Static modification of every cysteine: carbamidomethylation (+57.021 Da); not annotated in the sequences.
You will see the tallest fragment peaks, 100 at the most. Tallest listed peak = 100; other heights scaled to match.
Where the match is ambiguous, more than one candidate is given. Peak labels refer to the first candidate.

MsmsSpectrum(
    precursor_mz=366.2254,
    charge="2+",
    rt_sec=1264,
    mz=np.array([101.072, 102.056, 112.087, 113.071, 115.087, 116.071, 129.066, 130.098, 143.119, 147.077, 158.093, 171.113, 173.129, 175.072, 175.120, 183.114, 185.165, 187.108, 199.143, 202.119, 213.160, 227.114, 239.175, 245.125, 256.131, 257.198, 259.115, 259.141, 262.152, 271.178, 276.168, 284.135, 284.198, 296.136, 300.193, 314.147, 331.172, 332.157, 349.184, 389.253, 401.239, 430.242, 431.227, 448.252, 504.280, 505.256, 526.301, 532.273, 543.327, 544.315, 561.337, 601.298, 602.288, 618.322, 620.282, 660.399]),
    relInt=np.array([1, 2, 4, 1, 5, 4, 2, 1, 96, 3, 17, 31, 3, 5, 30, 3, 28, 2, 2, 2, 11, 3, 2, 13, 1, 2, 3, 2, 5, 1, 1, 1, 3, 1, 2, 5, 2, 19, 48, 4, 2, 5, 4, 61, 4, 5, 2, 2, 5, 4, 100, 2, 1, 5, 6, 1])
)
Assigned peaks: y1 +R (175.120), y2 +S (262.152), y3 +S (349.184), y4 +V (448.252), y5 +L (561.337), y6 +V (660.399), b2 +AV (171.113), b3 +L (284.198), y1-NH3 (158.093), y2-NH3 (245.125), y3-H2O (331.172), y3-NH3 (332.157), y4-H2O (430.242), y4-NH3 (431.227), y5-H2O (543.327), y5-NH3 (544.315), a2 (143.119), internal SS-CO (147.077), internal SS (175.072), internal VL-CO (185.165), internal VS (187.108), internal VL (213.160), internal LVS (300.193), imm(R-NH3) (112.087)
Likeliest peptide: AVLVSSR
Certainty: 0.99
Chemical formula: C31H58N10O10; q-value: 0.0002; Source protein: Electron transfer flavoprotein alpha/beta-subunit N-terminal domain-containing protein (HMPREF9195_00089, A0AA87NU80)

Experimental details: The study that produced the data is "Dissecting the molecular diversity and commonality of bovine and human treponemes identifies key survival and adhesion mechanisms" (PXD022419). Sample conditions: material: cell pellet. Proteolysis was carried out with trypsin. Measured on Q Exactive.